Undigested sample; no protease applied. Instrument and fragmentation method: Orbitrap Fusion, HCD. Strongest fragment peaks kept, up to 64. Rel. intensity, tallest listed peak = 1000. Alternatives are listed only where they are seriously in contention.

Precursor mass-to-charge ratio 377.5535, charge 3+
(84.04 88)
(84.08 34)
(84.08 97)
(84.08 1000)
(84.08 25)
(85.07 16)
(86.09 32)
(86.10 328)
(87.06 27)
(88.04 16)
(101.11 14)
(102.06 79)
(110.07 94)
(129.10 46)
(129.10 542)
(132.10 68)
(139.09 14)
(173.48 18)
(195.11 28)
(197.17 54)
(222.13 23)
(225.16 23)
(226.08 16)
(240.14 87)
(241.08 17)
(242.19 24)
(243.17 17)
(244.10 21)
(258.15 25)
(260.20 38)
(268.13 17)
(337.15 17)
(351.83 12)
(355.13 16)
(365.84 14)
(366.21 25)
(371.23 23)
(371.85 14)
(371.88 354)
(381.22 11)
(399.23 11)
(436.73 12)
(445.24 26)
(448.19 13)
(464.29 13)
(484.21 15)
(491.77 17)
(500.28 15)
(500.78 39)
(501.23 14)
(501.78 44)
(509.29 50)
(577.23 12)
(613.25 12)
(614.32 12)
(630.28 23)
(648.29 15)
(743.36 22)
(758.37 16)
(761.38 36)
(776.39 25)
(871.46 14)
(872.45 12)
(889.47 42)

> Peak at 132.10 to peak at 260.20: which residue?
With a residue mass of 128.09, lysine (K) matches the gap of 128.10.

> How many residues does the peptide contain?
A total of 9 residues.

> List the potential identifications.
KIKEENEKL (prob. 99%)

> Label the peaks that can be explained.
84.08 = imm K-NH3; 371.88 = parent-NH3^3; 86.10 = imm L/I; 84.04 = imm E-H2O; 102.06 = imm E; 132.10 = y1; 501.78 = y8^2; 889.47 = y7; 260.20 = y2; 761.38 = y6; 87.06 = imm N; 445.24 = y7^2; 242.19 = b2; 371.23 = y3-H2O; 225.16 = b2-NH3; 743.36 = y6-H2O; 491.77 = b8-NH3^2; 243.17 = y2-NH3; 500.28 = b8^2; 101.11 = a1; 501.23 = int(KEEN); 871.46 = b7; 872.45 = y7-NH3; 436.73 = y7-NH3^2; 614.32 = y5-H2O

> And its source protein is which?
DNA topoisomerase 1 (TOP1, P11387), residues 326 to 334.

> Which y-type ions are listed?
y1, y2, y6, y7 and y8.

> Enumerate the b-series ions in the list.
b2, b7 and b8.